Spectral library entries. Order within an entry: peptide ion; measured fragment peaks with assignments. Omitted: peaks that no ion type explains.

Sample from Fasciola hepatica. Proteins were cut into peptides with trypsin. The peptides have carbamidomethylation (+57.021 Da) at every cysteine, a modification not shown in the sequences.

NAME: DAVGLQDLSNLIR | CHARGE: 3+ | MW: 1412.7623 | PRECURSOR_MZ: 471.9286
#	m/z	intensity	ion
1	175.119	16	y1
2	286.141	22	b3
3	288.205	33	y2
4	456.253	41	b5
5	602.364	100	y5
6	697.443	11	y6-H2O
7	698.427	11	y6-NH3
8	699.332	44	b7
9	715.446	33	y6
10	830.471	60	y7
11	941.499	11	y8-NH3
12	958.545	11	y8
Confidence: 99%

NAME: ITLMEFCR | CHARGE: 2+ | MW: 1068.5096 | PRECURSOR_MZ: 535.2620
#	m/z	intensity	ion
1	187.144	17	a2
2	197.131	7	b2-H2O
3	215.141	24	b2
4	310.211	23	b3-H2O
5	318.125	3	y2-NH3
6	328.220	4	b3
7	335.146	4	y2
8	346.178	2	int. TLM
9	431.269	3	a4
10	459.261	5	b4
11	465.184	3	y3-NH3
12	475.221	2	int. TLME
13	482.209	15	y3
14	570.299	2	b5-H2O
15	593.250	3	y4-H2O
16	611.261	64	y4
17	725.278	2	y5-NH3
18	742.300	100	y5
19	855.386	8	y6
20	938.430	2	y7-H2O
21	956.436	45	y7
22	1069.514	58	precursor
Confidence: 99%

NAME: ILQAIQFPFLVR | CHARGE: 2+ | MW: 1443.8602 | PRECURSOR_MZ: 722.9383
#	m/z	intensity	ion
1	175.118	6	y1
2	199.180	13	a2
3	227.177	28	b2
4	245.126	6	int. FP
5	274.183	8	y2
6	313.187	35	int. LQA
7	355.239	30	b3
8	387.269	12	y3
9	409.245	14	b4-NH3
10	522.333	8	b5-NH3
11	539.351	39	b5
12	601.345	12	y10-NH3++
13	631.389	76	y5
14	667.421	29	b6
15	714.425	7	precursor-NH3++
16	778.456	97	y6
17	814.486	18	b7
18	889.498	23	y7-NH3
19	906.512	91	y7
20	1019.605	89	y8
21	1090.633	100	y9
22	1201.685	11	y10-NH3
23	1218.705	30	y10
24	1331.775	6	y11
25	1444.858	59	precursor
Confidence: 99%